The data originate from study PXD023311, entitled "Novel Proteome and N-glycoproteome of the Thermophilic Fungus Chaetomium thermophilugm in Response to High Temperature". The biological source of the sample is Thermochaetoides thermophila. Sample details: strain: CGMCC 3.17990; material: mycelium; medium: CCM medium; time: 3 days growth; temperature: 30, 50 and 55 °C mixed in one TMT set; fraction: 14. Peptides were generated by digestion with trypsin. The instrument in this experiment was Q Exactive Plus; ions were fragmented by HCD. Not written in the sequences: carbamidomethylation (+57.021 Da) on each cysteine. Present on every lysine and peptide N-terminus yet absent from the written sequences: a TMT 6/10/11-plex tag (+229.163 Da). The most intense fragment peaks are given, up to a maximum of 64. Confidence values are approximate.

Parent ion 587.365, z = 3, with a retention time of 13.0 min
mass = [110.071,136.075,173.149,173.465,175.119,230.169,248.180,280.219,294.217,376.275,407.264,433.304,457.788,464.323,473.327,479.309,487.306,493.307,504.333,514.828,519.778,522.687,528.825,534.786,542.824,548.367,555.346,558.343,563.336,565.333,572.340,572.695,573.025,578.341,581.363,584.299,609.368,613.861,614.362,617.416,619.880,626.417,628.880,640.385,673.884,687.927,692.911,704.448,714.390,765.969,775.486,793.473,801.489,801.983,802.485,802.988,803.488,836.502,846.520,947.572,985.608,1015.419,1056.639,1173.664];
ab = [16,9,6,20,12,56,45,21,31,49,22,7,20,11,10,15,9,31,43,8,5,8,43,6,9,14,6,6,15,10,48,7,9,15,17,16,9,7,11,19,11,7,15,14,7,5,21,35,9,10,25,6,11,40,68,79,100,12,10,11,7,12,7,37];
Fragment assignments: tag ion 230.169 | b1 2+ 294.217 | y1 376.275 | b3 2+ 407.264 | b4 2+ 457.788 | y2-NH3 487.306 | b5 2+ 493.307 | y2 504.333 | b6 2+ 528.825 | b7-H2O 2+ 563.336 | b7 2+ 572.340 | precursor-H2O 3+ 581.363 | y3 617.416 | b8-H2O 2+ 619.880 | b8 2+ 628.880 | b9 2+ 692.911 | y4 704.448 | y5 775.486 | y6 846.520 | y7 947.572 | b5 985.608 | b6 1056.639 | y9 1173.664
Suggested sequence: KPETAASLQK - firm, 99%
PTMs: only the fixed ones | Matched intensity: 45% | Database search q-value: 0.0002 | From protein: Phenol 2-monooxygenase-like protein (CTHT_0072300, G0SFV8) | Species: Chaetomium thermophilum | Precursor neutral mass: 1759.073 Da | Order not fixed by the main ion series: P2-E3